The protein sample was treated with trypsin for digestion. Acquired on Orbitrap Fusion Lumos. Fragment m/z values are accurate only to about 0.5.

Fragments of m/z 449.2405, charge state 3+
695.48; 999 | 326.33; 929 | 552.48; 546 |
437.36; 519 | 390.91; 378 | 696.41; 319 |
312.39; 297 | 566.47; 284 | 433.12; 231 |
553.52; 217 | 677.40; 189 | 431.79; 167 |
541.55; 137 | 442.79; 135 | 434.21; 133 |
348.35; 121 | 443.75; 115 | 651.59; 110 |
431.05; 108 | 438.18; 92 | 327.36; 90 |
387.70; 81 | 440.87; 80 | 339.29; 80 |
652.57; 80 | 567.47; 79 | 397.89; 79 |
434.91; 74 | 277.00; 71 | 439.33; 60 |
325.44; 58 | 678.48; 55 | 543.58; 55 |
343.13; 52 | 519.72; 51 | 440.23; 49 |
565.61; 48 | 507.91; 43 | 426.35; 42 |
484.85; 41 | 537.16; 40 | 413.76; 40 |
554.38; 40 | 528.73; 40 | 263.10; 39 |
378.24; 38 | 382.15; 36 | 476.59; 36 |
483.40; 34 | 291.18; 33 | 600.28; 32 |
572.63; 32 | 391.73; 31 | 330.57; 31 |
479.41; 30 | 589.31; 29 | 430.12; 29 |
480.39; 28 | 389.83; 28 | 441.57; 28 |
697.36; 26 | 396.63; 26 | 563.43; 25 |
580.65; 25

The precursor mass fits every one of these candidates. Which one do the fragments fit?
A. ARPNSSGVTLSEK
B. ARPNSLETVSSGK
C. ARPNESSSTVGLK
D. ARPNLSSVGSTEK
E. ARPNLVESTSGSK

E, that is, ARPNLVESTSGSK. Matched ions (b and y): 4 for A, 8 for B, 5 for C, 8 for D and 18 for E.

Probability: 0.99
Fragment ions:
378.24: y4
479.41: y5 +T
566.47: y6 +S
695.48: y7 +E
348.35: y7^2+
325.44: b3 +ARP
552.48: b5 +NL
651.59: b6 +V
326.33: b6^2+
390.91: b7^2+ +E
553.52: b5 M+1
567.47: y6 M+1
696.41: y7 M+1